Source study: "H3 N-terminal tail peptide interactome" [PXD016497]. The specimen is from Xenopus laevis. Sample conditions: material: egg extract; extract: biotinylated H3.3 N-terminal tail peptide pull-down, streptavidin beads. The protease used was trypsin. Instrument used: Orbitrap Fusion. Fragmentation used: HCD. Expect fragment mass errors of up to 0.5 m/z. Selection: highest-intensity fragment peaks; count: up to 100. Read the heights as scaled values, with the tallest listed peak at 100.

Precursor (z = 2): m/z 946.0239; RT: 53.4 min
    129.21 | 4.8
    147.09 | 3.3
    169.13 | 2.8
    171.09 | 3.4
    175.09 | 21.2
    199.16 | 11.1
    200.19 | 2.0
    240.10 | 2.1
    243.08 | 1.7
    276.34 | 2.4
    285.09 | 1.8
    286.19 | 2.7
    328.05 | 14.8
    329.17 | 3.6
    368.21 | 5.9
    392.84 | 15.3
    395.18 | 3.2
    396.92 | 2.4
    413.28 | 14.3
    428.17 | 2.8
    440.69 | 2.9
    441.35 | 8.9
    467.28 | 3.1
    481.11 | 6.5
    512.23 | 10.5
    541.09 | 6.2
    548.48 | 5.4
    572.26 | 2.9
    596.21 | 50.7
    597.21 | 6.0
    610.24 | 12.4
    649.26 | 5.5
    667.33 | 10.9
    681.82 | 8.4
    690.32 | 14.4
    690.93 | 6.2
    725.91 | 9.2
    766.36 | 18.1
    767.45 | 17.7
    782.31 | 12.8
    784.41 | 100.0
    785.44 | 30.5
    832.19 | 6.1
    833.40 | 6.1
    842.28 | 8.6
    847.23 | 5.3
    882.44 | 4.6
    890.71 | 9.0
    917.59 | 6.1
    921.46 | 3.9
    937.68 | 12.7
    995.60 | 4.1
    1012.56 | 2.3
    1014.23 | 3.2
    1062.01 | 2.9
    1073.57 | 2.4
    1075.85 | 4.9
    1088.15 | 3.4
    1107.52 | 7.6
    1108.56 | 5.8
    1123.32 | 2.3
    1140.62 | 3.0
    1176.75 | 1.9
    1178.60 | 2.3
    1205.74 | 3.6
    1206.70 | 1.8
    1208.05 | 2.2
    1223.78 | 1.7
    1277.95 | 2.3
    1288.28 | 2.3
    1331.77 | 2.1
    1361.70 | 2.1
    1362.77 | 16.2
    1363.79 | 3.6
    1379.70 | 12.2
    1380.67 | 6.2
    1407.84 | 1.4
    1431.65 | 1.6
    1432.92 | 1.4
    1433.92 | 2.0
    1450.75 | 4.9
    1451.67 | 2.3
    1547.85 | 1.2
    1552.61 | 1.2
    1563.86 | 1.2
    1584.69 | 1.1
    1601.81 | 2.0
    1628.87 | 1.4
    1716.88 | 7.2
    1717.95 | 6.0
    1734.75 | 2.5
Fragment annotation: 175.09 = y1, 784.41 = y6, 1012.56 = y8, 1140.62 = y9, 1379.70 = y12, 690.32 = y12^2, 1450.75 = y13, 725.91 = y13^2, 1563.86 = y14, 782.31 = y14^2, 199.16 = b2, 328.05 = b3, 441.35 = b4, 512.23 = b5, 1107.52 = b11, 1601.81 = b15, 1716.88 = b16, 428.17 = y3-H2O, 766.36 = y6-H2O, 882.44 = y7-NH3, 1361.70 = y12-H2O, 1362.77 = y12-NH3, 171.09 = a2, 413.28 = a4, 681.82 = y12-H2O^2 or y12-NH3^2, 785.44 = y6 iso1, 1108.56 = b11 iso1, 1363.79 = y12-NH3 iso1, 1380.67 = y12 iso1, 1451.67 = y13 iso1, 1717.95 = b16 iso1
Rank 1: VVEIAPAAQLDPQLRDR
Est. probability: 99%
Modified residues: none
Calculated mass: 1890.0323 Da
Precursor error: +0.5 ppm
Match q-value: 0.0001
Protein's organism: Xenopus laevis
Order not fixed by the main ion series: P6-A8, L10-D11, P12-R15